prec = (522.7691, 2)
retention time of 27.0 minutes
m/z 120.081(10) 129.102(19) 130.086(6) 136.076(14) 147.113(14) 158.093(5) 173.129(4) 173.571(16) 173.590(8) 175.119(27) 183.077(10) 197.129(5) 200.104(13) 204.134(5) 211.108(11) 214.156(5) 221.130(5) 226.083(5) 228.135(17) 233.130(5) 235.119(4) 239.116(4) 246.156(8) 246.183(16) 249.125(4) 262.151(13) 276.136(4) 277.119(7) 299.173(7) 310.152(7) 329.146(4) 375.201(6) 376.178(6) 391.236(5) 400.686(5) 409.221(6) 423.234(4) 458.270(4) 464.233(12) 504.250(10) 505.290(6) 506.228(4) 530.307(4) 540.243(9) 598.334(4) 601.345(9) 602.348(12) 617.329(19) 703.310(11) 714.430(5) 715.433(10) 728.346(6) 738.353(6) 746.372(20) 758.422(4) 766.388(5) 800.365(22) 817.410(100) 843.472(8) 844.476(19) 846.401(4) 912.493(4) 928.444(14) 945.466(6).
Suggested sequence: VQAELEEAR, probability 99%
Mods: none | Formula: C43H73N13O17 | Monoisotopic mass: 1043.5247 Da | Error: -1.0 ppm | Share of listed intensity explained: 43% | Bonds covered: 8 of 8 | Protein: Lamin-B2 (Lmnb2, P21619) | Location: 102-110 | Order taken from the database: none
Peak labels: 817.410: y7, 175.119: y1, 746.372: y6, 617.329: y5, 228.135: b2, 928.444: y8-NH3, 200.104: internal QA, 464.233: y8-H2O++, 211.108: b2-NH3, 504.250: y4, 246.156: y2, 299.173: b3, 375.201: y3, 945.466: y8, 158.093: y1-NH3, 329.146: internal QAE

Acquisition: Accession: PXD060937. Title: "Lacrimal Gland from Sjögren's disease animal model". Species: Mus musculus. Sample details: material: lacrimal gland; strain: NOR/LtJ (NOD-derived); health: Sjögren's disease model (dry eye); time: 38 weeks of age; extract: urea lysate, S-Trap tryptic digest. The digesting enzyme was trypsin. MS2 spectra: HCD, acquired on Orbitrap Fusion ETD.